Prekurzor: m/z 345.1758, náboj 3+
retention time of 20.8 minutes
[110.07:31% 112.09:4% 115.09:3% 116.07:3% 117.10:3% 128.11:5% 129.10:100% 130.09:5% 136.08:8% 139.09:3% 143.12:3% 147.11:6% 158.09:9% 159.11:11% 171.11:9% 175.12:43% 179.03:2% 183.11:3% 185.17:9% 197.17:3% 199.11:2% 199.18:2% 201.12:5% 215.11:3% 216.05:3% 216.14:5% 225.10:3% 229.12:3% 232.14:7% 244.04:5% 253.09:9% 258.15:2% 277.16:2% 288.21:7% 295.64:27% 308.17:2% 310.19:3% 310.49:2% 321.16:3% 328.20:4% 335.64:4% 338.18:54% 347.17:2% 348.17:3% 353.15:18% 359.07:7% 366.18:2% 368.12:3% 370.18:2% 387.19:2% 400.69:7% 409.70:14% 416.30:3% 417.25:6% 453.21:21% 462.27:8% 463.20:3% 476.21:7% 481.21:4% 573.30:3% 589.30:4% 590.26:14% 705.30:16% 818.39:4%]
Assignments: no ion series assigned
ID: unassigned
Measured neutral mass: 1032.506 Da

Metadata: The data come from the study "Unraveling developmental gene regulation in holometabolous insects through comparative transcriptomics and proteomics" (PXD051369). Biological source: Bombyx mori. The sample: material: whole animal; time: egg, freshly laid (white); stage: egg. The proteins had been digested by trypsin. Fragmentation: HCD; instrument: Orbitrap Exploris 480.